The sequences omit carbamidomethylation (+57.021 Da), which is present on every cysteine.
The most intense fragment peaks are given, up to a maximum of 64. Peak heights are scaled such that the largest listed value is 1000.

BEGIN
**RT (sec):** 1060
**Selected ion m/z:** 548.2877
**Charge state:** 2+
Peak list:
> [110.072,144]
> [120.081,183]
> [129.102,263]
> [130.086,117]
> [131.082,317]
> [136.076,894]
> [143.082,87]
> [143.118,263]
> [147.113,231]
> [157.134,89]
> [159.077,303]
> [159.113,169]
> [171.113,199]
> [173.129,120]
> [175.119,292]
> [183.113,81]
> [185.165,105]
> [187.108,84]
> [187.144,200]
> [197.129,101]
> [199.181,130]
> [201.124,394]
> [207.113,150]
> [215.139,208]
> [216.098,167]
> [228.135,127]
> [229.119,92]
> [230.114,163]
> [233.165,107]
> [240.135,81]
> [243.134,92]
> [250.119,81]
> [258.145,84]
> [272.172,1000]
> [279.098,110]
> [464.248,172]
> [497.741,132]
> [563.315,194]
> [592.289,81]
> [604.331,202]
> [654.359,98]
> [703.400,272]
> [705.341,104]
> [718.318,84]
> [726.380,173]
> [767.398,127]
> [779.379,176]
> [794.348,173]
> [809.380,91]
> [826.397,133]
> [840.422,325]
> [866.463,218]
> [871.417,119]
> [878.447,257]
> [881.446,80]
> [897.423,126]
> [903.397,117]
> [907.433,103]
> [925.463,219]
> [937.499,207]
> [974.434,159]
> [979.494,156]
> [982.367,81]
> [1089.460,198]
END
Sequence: SAAYVQSELK
Certainty: 99%
Mods: none | Matched intensity: 27% | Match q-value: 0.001 | Residues the ladder does not order: S1-A2, Q6-L9
Fragment assignments:
y1-H2O 129.102
y1-NH3 130.086
a2 131.082
Imm-Y 136.076
y1 147.113
b2 159.077
b3 230.114
y5 604.331
y6 703.400
y7 866.463
y8 937.499

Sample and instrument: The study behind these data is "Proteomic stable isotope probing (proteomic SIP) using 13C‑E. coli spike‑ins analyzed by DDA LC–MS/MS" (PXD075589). Sample conditions: organism: mouse gut microbiome with Escherichia coli spike-in; material: feces peptides spiked with E. coli peptides; treatment: 13C-labeled E. coli peptide spike-in; dose: 2 atom% 13C. Cleaved with trypsin. Data were collected with HCD fragmentation on Orbitrap Fusion.